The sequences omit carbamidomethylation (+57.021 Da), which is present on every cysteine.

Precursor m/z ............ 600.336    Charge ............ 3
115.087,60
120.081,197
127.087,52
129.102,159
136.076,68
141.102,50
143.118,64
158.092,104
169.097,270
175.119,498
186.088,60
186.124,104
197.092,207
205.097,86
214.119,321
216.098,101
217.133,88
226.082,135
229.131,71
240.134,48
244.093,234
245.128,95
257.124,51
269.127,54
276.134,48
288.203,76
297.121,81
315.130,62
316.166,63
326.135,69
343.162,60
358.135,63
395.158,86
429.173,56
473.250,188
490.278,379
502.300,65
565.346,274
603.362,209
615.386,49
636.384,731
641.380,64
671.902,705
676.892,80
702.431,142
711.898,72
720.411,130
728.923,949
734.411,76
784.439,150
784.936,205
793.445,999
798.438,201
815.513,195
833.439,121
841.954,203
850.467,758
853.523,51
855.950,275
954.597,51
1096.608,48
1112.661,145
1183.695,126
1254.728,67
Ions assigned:
- y15++, 793.445
- y14++, 728.923
- y16++, 850.467
- y12++, 636.384
- y13++, 671.902
- y1, 175.119
- y4, 490.278
- b2, 214.119
- y10++, 565.346
- int. NE, 244.093
- y5, 603.362
- b2-NH3, 197.092
- y15-NH3++, 784.936
- y16-NH3++, 841.954
- F immonium, 120.081
- y7, 815.513
- y4-NH3, 473.250
- y15-H2O++, 784.439
- y10-NH3, 1112.661
- y6, 702.431
- int. NE-H2O, 226.082
- y14-NH3++, 720.411
- y11-NH3, 1183.695
- a2, 186.124
- y1-NH3, 158.092
- int. NE-CO, 216.098
- int. PF, 245.128
- int. PF-CO, 217.133
- int. ENA-H2O, 297.121
- y2-NH3, 229.131
- b3-NH3, 326.135
- y12-NH3, 1254.728
- int. NEN, 358.135
- int. PFA, 316.166
- int. ENA, 315.130
- int. NA, 186.088
- b3, 343.162
- int. NENA, 429.173
- y8-NH3, 954.597
- int. NAA, 257.124
Top candidate: VNENAAAGTRLVLPFAR
Assignment confidence: 0.99
Mods: none
Chemical formula: C79H131N25O23
Calculated monoisotopic mass: 1797.9850 Da
Matched intensity: 81%
Stretches of unproven order: G8-R10, P14-A16

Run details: Recorded for this sample: run type: standard. The method of fragmentation was HCD. The sample consists of synthetic peptides.